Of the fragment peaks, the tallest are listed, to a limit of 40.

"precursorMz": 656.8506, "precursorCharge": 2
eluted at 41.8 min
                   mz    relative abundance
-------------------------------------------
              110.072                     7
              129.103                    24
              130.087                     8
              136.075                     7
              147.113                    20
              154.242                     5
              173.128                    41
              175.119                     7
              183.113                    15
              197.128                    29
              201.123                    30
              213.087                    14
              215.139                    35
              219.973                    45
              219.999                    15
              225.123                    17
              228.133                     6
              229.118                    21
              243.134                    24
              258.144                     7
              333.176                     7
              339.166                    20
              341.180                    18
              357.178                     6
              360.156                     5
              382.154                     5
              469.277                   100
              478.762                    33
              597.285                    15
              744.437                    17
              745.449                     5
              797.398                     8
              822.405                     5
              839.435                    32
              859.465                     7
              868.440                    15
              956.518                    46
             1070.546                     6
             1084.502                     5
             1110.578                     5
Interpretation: ELNPDFKPPQK, almost certain
Modified residues: none | Precursor mass error: +3.3 ppm | Backbone bonds with an ion: 6 of 10 | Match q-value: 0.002 | Neutral mass: 1311.687 Da
Peak annotations: y1-H2O = 129.103, y1-NH3 = 130.087, y1 = 147.113, PD internal = 213.087, a2 = 215.139, b2-H2O = 225.123, LN internal = 228.133, b2 = 243.134, y2-NH3 = 258.144, b3-H2O = 339.166, b3 = 357.178, PDF internal = 360.156, y4 = 469.277, y8 2+ = 478.762, y6 = 744.437, y7 = 859.465, y8 = 956.518

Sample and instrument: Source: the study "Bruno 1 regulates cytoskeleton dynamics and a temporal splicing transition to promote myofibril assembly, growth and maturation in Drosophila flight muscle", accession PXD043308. Sampled organism(s): Drosophila melanogaster. Enzyme: trypsin. The measurements used Q Exactive HF as the mass spectrometer and HCD for fragmentation.